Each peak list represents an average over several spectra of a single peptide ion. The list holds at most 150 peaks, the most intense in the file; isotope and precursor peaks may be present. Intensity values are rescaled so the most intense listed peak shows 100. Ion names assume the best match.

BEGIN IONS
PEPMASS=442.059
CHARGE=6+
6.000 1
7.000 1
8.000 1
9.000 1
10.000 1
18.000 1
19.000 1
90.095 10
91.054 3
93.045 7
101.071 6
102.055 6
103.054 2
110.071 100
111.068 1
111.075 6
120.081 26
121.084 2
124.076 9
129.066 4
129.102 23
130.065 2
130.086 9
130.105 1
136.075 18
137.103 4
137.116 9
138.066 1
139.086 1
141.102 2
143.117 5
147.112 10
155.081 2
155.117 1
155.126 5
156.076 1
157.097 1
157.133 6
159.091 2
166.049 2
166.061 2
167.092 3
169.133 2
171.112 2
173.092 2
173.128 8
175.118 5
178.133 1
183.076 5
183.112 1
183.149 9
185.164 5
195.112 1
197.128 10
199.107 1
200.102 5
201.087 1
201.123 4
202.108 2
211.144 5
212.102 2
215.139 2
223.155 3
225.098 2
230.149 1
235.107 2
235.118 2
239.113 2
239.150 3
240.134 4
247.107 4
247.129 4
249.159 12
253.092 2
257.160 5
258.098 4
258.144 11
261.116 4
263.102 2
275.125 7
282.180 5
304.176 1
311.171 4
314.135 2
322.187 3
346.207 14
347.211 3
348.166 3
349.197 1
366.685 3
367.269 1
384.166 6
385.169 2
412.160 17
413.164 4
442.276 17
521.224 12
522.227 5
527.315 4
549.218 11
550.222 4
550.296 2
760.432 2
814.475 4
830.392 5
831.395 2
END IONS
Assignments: 147.11 = y1, 346.21 = y3, 230.15 = y4^2, 412.16 = b3, 549.22 = b4, 830.39 = b7, 129.10 = y1-H2O, 130.09 = y1-NH3, 257.16 = y2-H2O, 258.14 = y2-NH3, 247.11 = a2, 384.17 = a3, 521.22 = a4, 183.15 = internal-PL-CO, 200.10 = internal-AQ, 211.14 = internal-PL, 225.10 = internal-DH-CO, 235.11 = internal-FD-CO, 235.12 = internal-HP, 239.11 = internal-HT, 247.13 = internal-HH-CO, 253.09 = internal-DH, 263.10 = internal-FD, 275.13 = internal-HH, 282.18 = internal-PLA, 322.19 = internal-AIH, 101.07 = imm. Q, 110.07 = imm. H, 120.08 = imm. F, 136.08 = imm. Y, 111.08 = imm. H isotope, 121.08 = imm. F isotope, 130.11 = y1-H2O isotope, 347.21 = y3 isotope, 385.17 = a3 isotope, 413.16 = b3 isotope, 522.23 = a4 isotope, 550.22 = b4 isotope, 831.40 = b7 isotope
Best match: Q[Gln->pyro-Glu]YHHPLAIHLDHHTKFDDIAQK
Reliability: 90%
Mods: cyclisation to pyroglutamate on Q1
Elemental formula: C121H175N35O33
Monoisotopic mass: 2646.3092 Da
Intensity explained: 62%
Bond coverage: 6 of 21
Protein match: D-tagatose-1,6-bisphosphate aldolase subunit GatY (gatY, P0C8J6)
Residues: 72-93
Species: Escherichia coli

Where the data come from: Source organism: Escherichia coli. Acquired with HCD fragmentation.